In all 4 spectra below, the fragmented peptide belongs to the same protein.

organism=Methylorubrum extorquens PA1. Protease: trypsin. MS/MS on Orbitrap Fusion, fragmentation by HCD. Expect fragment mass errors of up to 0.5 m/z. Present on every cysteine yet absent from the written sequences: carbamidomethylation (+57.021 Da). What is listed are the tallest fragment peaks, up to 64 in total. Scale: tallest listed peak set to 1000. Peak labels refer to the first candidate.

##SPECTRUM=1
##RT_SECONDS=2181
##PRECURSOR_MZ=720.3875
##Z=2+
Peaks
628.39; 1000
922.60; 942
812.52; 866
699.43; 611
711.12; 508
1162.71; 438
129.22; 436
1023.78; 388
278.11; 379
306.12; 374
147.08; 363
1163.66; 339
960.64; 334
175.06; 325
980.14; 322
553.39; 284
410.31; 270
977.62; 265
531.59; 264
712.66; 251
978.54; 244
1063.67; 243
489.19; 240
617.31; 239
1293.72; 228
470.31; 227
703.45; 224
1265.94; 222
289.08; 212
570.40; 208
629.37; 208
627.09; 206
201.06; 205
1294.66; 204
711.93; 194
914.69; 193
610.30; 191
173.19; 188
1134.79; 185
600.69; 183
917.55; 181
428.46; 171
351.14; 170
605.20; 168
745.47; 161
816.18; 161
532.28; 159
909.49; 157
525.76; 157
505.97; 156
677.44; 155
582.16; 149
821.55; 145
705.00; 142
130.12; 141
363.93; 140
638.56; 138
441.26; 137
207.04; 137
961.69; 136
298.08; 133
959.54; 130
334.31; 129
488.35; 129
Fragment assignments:
129.22: y1-H2O
147.08: y1
278.11: y2
553.39: b5-NH3
570.40: b5
628.39: y6
629.37: y6 isotope
699.43: b6
711.12: precursor-H2O 2+
812.52: b7
909.49: b8
1063.67: b10
1162.71: b11
1163.66: b11 isotope
1293.72: b12
1294.66: b12 isotope
Likeliest peptide: LQRGDELPPGVMK
Estimated confidence: 99%

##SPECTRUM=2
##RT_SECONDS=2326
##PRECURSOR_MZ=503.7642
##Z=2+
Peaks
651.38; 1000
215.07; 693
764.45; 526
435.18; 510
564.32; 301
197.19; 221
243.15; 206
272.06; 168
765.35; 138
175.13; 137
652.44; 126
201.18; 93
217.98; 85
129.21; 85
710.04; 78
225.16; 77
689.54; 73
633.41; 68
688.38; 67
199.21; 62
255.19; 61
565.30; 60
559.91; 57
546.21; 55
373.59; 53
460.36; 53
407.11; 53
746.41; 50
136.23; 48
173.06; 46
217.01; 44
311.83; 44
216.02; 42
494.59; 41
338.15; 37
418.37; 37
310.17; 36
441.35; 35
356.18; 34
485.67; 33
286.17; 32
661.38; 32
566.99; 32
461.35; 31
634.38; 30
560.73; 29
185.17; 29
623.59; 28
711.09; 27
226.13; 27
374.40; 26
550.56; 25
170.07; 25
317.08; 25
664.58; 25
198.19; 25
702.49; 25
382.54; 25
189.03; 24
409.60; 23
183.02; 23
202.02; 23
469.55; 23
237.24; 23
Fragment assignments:
175.13: y1
215.07: a2
225.16: b2-H2O
243.15: b2
255.19: y2-NH3
272.06: y2
338.15: b3-H2O
356.18: b3
435.18: y3
564.32: y4
565.30: y4 isotope
633.41: y5-H2O
651.38: y5
652.44: y5 isotope
746.41: y6-H2O
764.45: y6
765.35: y6 isotope
Likeliest peptide: EIISEYPR
Estimated confidence: 99%

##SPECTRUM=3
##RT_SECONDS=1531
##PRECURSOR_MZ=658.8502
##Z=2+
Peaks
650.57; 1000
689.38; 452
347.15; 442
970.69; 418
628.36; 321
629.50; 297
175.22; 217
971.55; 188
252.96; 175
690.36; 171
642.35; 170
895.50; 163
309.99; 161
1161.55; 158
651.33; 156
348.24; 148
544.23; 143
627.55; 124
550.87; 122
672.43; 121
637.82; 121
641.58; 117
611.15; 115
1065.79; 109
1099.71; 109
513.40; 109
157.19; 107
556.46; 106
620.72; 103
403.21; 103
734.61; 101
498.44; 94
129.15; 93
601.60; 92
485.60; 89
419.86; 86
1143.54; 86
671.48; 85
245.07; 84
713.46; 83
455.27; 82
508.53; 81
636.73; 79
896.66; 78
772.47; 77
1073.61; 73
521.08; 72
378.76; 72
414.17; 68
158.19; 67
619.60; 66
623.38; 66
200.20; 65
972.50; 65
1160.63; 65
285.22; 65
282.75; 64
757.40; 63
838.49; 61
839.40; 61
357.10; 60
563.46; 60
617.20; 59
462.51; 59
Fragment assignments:
129.15: a1
157.19: y1-H2O
175.22: y1
347.15: y3
378.76: b7 2+
414.17: b4
513.40: b5
544.23: y5-NH3
628.36: b6
672.43: y6-NH3
689.38: y6
690.36: y6 isotope
838.49: b8-NH3
970.69: b9
971.55: b9 isotope
1073.61: y10
1143.54: y11-NH3
1160.63: y11
Likeliest peptide: RSGIVDQVDATR
Estimated confidence: 99%

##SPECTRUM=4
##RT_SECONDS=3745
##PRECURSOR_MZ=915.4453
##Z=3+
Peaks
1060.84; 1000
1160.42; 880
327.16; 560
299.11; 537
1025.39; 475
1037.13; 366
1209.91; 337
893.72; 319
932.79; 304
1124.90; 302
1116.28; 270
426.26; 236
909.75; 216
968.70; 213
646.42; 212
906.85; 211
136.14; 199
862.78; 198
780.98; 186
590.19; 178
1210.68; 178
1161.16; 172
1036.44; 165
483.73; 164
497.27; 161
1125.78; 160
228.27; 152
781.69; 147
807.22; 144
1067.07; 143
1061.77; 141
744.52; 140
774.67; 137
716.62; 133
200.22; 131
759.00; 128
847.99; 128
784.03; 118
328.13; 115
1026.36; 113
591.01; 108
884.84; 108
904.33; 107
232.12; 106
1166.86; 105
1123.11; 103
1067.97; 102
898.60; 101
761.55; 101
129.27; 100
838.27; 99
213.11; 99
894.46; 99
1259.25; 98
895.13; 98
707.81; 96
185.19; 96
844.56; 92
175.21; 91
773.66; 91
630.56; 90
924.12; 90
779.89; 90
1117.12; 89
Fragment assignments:
136.14: imm. Y
175.21: y1
299.11: a2
327.16: b2
426.26: b3
497.27: b4
590.19: b16 3+
646.42: y5
716.62: y12 2+
761.55: y6
780.98: y13 2+
884.84: b16 2+
904.33: y15 2+
909.75: precursor-H2O 3+
932.79: y16 2+
1025.39: y18 2+
1060.84: y19 2+
1124.90: y20 2+
1160.42: y21 2+
1209.91: y22 2+
Likeliest peptide: YYVAQANAGMDEGRKLTDDLVVCR
Estimated confidence: 99%

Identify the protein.
DNA-directed RNA polymerase subunit beta (rpoB, A9W8N8).

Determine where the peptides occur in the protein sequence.
YYVAQANAGMDEGRKLTDDLVVCR (622-645), RSGIVDQVDATR (728-739), EIISEYPR (1007-1014), LQRGDELPPGVMK (1056-1068).

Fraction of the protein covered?
covered=57; length=1376 residues; coverage=4%